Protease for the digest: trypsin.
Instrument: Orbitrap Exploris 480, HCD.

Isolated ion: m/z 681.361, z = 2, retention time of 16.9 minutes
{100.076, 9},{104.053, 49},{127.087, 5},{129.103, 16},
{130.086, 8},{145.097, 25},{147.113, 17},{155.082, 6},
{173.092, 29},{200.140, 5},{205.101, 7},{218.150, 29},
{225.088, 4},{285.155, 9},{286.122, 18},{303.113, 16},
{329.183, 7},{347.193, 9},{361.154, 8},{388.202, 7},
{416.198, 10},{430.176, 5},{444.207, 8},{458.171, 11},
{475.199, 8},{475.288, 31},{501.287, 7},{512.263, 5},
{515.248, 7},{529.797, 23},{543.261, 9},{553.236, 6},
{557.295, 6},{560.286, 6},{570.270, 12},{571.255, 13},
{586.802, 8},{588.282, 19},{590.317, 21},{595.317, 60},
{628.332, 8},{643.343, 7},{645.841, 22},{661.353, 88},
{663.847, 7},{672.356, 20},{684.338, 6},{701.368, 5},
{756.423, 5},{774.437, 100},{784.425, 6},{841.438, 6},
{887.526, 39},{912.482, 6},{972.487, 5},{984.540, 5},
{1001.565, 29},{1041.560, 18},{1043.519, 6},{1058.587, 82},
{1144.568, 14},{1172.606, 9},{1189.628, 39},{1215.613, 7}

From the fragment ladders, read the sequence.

Taking the precursor at m/z 681.361 with its charge of 2+, we get a neutral mass of 1360.707 Da.

The y series is read from the C-terminus and starts from water plus a proton (19.018):
y1 147.113: +128.095 = K
y2 218.150: +71.037 = A
y3 347.193: +129.043 = E
y4 475.288: +128.095 = K
y5 590.317: +115.029 = D
y6 661.353: +71.036 = A
y7 774.437: +113.084 = L/I
y8 887.526: +113.089 = L/I
y9 1001.565: +114.039 = N
y10 1058.587: +57.022 = G
y11 1189.628: +131.041 = M
Mass difference, last y ion to MH+: 172.09 = a gap, perhaps A + T

b ions in order from the N-terminus, measured from a proton (1.007):
b2 173.092: +172.085 = a gap, perhaps A + T
b4 361.154: +188.062 = a gap, perhaps G + M, or S + T
b5 475.199: +114.045 = N
b6 588.282: +113.083 = L/I
b7 701.368: +113.086 = L/I
b(n) 1144.568: +443.200 = a gap, not read here
b(n) 1215.613: +71.045 = A
Taking water and the last b ion from MH+ leaves 128.09 = K

Result: {172.085}MGNLLADKEAK, incomplete where a mass is shown. Leu and Ile weigh the same, so both are written L.

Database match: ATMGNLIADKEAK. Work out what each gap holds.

172.085 = AT (calculated 172.085)
Whole peptide: calculated 1360.702 Da, measured 1360.707.

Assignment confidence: 0.99
Fragment matches:
mz,ion
104.053,Imm-M
129.103,y1-H2O
130.086,y1-NH3
145.097,a2
147.113,y1
155.082,b2-H2O
173.092,b2
200.140,y2-H2O
218.150,y2
285.155,internal GNL
286.122,b3-H2O
303.113,internal MGN
329.183,y3-H2O
347.193,y3
361.154,b4
416.198,internal MGNL
444.207,internal ADKE
458.171,b5-NH3
475.199,b5
475.288,y4
501.287,y9(2+)
529.797,y10(2+)
560.286,a6
570.270,b6-H2O
571.255,b6-NH3
586.802,y11-NH3(2+)
588.282,b6
590.317,y5
595.317,y11(2+)
643.343,y6-H2O
645.841,y12(2+)
661.353,y6
672.356,prec-H2O(2+)
684.338,b7-NH3
701.368,b7
756.423,y7-H2O
774.437,y7
887.526,y8
984.540,y9-NH3
1001.565,y9
1041.560,y10-NH3
1058.587,y10
1144.568,b11
1172.606,y11-NH3
1189.628,y11
1215.613,b12